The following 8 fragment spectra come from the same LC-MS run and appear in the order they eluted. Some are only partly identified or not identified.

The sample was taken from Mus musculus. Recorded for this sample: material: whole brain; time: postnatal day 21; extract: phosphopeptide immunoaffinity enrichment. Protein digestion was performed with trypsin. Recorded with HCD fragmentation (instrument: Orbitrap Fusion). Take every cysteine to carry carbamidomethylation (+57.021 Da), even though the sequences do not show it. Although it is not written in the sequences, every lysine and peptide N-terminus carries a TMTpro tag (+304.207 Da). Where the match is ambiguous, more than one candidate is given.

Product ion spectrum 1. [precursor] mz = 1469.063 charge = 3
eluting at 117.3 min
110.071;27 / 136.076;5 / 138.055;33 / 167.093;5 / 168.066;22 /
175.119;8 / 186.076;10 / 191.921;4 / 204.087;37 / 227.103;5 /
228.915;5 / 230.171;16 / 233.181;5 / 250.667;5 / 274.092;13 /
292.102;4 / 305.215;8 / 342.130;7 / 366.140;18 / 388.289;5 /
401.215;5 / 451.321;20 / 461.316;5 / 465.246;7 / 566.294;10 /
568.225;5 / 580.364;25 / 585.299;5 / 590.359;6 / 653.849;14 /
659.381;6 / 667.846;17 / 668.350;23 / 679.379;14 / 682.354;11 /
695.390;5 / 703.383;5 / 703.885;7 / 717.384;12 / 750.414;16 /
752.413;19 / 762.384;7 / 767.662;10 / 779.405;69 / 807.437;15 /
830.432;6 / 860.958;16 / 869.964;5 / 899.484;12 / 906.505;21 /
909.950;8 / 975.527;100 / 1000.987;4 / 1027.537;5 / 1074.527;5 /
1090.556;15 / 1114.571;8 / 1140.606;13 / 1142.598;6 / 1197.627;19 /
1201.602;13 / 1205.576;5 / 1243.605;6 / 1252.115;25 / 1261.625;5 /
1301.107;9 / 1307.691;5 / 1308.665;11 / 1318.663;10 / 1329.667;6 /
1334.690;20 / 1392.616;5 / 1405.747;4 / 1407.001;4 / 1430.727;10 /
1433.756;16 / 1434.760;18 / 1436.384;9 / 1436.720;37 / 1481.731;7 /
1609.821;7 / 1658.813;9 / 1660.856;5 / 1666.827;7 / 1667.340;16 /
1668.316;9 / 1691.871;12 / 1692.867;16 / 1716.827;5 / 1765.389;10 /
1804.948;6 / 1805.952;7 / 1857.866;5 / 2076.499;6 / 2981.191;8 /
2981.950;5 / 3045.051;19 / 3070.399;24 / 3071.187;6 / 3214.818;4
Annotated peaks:
mz,ion
136.08,imm(Y)
175.12,y1
305.22,whole tag
401.22,y3
461.32,b1
585.30,y5
590.36,b2
659.38,b3-H3PO4
682.35,y6
762.38,y7-NH3
779.41,y7
860.96,b9-H3PO4^2+
909.95,b9^2+
975.53,y9
1090.56,y10
1205.58,y11
1252.12,b17-H3PO4^2+
1301.11,b17^2+
1308.67,b18-H3PO4^2+
1318.66,y12
1436.38,precursor-H3PO4^3+
1436.72,precursor-H3PO4^3+ M+1
1481.73,y13
1666.83,b24-H3PO4^2+
1667.34,b24-H3PO4^2+ M+1
1691.87,y15
1692.87,y15 M+1
1804.95,y16
1805.95,y16 M+1
Leading candidate: RES[+79.9663]KEQQEDSSATSFSDLPLYLDDPVPPPSPER (prob. 80%)

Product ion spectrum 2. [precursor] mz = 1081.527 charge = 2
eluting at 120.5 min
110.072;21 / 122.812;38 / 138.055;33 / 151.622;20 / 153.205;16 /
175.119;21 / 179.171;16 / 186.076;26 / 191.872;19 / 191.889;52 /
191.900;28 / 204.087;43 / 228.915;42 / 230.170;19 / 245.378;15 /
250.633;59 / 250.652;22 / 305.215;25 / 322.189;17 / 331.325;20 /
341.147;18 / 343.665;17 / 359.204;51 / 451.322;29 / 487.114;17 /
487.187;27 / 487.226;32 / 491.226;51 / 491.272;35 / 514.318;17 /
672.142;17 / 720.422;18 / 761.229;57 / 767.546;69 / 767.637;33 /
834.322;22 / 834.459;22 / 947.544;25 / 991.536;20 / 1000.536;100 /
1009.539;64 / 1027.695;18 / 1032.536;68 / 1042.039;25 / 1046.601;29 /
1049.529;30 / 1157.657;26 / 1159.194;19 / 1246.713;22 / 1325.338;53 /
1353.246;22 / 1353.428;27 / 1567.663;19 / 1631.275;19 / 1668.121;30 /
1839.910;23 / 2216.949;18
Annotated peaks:
mz,ion
175.12,y1
305.22,whole tag
359.20,y3
834.46,b5
947.54,b6
1032.54,precursor-H3PO4^2+
1046.60,b7
1049.53,precursor-CH4SO^2+
1246.71,b9
Leading candidate: TGLEELVLSEM[+15.9949]NS[+79.9663]PSR (prob. 80%); TGLEELVLS[+79.9663]EM[+15.9949]NSPSR (prob. 10%)
Same sequence; the site is what is uncertain.

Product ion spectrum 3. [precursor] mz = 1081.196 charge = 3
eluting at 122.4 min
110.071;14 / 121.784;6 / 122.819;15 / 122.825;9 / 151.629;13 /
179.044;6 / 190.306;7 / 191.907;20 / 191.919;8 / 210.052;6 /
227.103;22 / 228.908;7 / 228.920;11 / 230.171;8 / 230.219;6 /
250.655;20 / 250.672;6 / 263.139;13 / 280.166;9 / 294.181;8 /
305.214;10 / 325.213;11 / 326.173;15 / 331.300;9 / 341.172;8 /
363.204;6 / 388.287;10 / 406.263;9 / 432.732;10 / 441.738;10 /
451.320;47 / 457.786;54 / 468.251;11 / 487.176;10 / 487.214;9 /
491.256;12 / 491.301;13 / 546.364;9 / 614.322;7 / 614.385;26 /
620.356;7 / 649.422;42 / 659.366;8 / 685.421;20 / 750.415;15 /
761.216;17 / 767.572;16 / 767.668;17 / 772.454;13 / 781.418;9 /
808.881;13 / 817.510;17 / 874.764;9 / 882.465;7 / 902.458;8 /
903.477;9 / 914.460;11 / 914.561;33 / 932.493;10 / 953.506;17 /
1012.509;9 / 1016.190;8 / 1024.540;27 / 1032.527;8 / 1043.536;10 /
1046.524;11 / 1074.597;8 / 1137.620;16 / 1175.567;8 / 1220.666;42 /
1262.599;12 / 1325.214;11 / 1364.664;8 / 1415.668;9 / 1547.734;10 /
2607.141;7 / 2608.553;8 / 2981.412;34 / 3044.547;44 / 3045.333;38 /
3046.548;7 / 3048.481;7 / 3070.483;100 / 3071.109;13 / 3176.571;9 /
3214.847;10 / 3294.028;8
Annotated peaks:
mz,ion
305.21,whole tag
325.21,y3^2+
326.17,internal PEV
363.20,internal PPAP
451.32,y1
457.79,y6^2+
620.36,b3
649.42,y3
659.37,b4-H2O
817.51,y5
903.48,b6
914.56,y6
1043.54,b8-H3PO4
1074.60,y7
1415.67,b12-H3PO4
Leading candidate: DLSGPEAS[+79.9663]PSGMPEVLSECPPAPTK (prob. 85%)
Mods: phosphorylation on S8
Share of listed intensity explained: 22%

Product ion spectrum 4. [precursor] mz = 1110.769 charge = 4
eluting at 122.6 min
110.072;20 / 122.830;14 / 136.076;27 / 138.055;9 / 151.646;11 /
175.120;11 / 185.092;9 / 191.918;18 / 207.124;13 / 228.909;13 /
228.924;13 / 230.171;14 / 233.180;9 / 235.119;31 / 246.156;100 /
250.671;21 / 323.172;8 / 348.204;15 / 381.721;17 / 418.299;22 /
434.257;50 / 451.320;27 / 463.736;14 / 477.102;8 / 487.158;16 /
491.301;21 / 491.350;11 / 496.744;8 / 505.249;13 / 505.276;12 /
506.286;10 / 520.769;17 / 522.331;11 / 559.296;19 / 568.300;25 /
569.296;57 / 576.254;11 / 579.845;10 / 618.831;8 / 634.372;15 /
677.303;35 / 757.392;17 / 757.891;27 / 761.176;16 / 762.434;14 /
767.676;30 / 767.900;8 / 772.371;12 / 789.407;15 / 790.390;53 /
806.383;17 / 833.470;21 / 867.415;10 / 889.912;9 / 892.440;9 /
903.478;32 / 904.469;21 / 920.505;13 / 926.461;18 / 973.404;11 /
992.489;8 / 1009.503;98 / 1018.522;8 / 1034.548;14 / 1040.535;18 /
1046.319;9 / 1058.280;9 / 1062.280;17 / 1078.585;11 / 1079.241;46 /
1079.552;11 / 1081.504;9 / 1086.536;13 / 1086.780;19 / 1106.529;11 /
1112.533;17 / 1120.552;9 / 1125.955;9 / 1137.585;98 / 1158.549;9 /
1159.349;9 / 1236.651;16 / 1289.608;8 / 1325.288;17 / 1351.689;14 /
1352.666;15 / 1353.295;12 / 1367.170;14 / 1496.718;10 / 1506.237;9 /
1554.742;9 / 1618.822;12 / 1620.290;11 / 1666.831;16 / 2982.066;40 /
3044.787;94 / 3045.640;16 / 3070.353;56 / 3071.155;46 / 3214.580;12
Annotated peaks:
mz,ion
110.07,imm(H)
136.08,imm(Y)
175.12,y1
246.16,y2
323.17,internal PPQ
348.20,internal PHI
434.26,b1
463.74,b6^2+
505.25,b7-H3PO4^2+
520.77,y9^2+
569.30,y10^2+
618.83,y11^2+
677.30,y6
772.37,b5-NH3
789.41,b5
790.39,y7
806.38,b12-H3PO4^2+
903.48,y8
926.46,b6
1009.50,b7-H3PO4
1040.54,y9
1120.55,y10-NH3
1137.59,y10
1236.65,y11
1351.69,y12
Leading candidate: EPSGNHT[+79.9663]PPQLS[+79.9663]PSLSQSTYTTGGSLDVPHIIMQGDAR (prob. 80%)

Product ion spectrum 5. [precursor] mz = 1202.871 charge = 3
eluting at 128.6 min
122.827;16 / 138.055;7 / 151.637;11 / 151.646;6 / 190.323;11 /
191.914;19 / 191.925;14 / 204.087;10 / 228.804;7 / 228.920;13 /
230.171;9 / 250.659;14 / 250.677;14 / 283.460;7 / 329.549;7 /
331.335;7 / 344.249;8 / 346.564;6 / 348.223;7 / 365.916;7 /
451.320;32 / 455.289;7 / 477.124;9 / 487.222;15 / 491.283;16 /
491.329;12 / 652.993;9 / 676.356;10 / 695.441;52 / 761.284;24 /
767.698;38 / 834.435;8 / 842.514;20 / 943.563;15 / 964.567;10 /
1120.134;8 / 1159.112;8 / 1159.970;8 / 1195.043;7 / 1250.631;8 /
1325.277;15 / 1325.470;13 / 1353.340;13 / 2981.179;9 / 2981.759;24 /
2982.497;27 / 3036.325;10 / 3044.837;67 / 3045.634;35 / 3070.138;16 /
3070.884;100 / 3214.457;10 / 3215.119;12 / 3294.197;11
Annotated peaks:
mz,ion
348.22,y3^2+
451.32,y1
676.36,b4
695.44,y3
834.44,b6
842.51,y4
943.56,y5
Leading candidate: NGAESAS[+79.9663]EGEGGDGNSGSADSSADGLTFPFK (prob. 35%); NGAESASEGEGGDGNSGSADS[+79.9663]SADGLTFPFK (prob. 5%); NGAESASEGEGGDGNS[+79.9663]GSADSSADGLTFPFK (prob. 5%)
Same sequence; the site is what is uncertain.

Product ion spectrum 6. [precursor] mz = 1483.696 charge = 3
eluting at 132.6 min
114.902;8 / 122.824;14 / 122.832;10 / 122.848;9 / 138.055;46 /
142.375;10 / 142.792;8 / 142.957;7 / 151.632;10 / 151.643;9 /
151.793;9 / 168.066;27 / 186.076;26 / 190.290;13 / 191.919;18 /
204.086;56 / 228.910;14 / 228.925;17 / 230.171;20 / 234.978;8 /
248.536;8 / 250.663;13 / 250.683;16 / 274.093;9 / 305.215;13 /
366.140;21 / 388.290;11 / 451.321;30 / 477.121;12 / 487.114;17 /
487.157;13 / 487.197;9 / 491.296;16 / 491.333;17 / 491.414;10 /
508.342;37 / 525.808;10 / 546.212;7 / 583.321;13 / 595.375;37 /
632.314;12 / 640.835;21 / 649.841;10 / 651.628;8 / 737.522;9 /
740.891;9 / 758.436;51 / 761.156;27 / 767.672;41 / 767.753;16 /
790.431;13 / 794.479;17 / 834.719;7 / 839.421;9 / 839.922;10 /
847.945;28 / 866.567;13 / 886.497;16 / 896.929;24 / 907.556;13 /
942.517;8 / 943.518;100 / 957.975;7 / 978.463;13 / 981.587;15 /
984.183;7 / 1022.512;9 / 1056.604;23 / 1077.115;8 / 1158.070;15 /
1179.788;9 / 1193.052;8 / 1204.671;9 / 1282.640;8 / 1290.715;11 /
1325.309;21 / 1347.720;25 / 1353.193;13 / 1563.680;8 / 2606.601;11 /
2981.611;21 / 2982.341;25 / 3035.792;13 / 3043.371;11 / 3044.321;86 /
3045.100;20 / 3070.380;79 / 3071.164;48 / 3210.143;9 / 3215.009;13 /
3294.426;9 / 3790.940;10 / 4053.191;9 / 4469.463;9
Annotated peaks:
mz,ion
305.22,whole tag
451.32,y1
491.30,b3^2+
508.34,y2
525.81,b4-H3PO4^2+
583.32,b5-H3PO4^2+
595.38,y3
632.31,b5^2+
640.84,b6-H3PO4^2+
737.52,b1
740.89,b8-H3PO4^2+
758.44,y4
790.43,b9-H3PO4^2+
839.42,b9^2+
839.92,b9^2+ M+1
847.95,b10-H3PO4^2+
866.57,b2
886.50,y5
896.93,b10^2+
943.52,y6
957.98,b12-H3PO4^2+
978.46,b11^2+
981.59,b3
1022.51,b13-H3PO4^2+
1056.60,y7
1290.72,y9
1347.72,y10
Leading candidate: KEDS[+79.9663]DDSLVDYGEGVNGQFNEDGSFIGQYSGK (prob. 99%)
Mods: phosphorylation on S4
Share of listed intensity explained: 34%

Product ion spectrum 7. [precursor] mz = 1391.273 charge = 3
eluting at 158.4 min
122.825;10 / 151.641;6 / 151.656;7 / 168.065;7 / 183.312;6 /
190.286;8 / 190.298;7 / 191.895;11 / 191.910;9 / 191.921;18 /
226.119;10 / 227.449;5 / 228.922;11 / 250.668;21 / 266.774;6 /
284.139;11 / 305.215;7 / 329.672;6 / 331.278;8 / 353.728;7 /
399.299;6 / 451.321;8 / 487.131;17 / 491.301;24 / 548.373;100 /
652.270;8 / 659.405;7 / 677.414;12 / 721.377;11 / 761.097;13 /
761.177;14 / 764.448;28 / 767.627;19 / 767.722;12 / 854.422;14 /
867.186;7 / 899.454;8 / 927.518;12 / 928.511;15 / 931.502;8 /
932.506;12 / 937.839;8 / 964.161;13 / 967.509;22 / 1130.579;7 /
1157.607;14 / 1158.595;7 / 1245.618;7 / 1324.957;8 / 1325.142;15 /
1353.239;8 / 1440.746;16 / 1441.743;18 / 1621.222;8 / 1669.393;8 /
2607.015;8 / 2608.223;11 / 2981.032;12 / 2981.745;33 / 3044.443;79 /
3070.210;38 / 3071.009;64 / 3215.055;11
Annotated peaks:
mz,ion
305.22,whole tag
451.32,y1
548.37,y2
659.41,y3-H2O
677.41,y3
764.45,y4
854.42,b5
927.52,y5
967.51,b6
1130.58,b7
1157.61,y7
1440.75,y9
1441.74,y9 M+1
Leading candidate: SEGFELYNNSAQNGS[+79.9663]PES[+79.9663]PQMPWTEYSEPK (prob. 50%); SEGFELYNNS[+79.9663]AQNGS[+79.9663]PESPQMPWTEYSEPK (prob. 20%); SEGFELYNNS[+79.9663]AQNGSPES[+79.9663]PQMPWTEYSEPK (prob. 20%)
Same sequence; the site is what is uncertain.

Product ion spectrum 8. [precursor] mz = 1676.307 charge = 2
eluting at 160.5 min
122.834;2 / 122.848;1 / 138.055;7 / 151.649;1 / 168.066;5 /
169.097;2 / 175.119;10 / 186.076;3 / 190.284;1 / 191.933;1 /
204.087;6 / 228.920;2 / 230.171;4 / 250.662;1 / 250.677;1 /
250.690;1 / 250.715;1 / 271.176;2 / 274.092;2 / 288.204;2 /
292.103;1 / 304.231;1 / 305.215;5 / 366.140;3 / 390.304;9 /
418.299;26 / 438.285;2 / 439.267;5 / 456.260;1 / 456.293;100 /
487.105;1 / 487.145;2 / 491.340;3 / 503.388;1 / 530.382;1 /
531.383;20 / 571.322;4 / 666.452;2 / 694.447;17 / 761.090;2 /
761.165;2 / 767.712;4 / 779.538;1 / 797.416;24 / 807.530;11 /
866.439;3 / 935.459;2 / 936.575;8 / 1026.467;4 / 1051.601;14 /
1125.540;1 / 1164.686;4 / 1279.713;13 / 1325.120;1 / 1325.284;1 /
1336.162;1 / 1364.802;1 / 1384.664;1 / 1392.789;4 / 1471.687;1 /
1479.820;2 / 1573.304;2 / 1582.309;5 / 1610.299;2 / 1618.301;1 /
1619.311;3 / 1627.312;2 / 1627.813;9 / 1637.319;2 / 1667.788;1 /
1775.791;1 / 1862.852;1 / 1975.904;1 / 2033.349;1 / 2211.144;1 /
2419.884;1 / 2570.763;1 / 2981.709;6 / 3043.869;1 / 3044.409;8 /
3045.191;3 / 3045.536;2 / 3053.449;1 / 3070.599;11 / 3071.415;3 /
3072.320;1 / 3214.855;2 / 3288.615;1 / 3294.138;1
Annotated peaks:
mz,ion
169.10,internal PA
175.12,y1
271.18,y2-NH3
288.20,y2
305.22,whole tag
390.30,a1
418.30,b1
438.29,y4-H2O
439.27,y4-NH3
456.29,y4
503.39,a2
531.38,b2
571.32,y5
666.45,a3
694.45,b3
779.54,a4
797.42,y7
807.53,b4
866.44,y8-H3PO4
936.58,b5
1026.47,y9-H3PO4
1051.60,b6
1125.54,y10-H3PO4
1164.69,b7
1279.71,b8
1364.80,a9
1384.66,y13-H3PO4
1392.79,b9
1471.69,y14-H3PO4
1479.82,b10
1627.31,precursor-H3PO4^2+
1667.79,precursor-NH3^2+
Leading candidate: ILYLEDLDLSSSESGTTVCS[+79.9663]PEDPALR (prob. 99%)
Mods: phosphorylation on S20
Share of listed intensity explained: 68%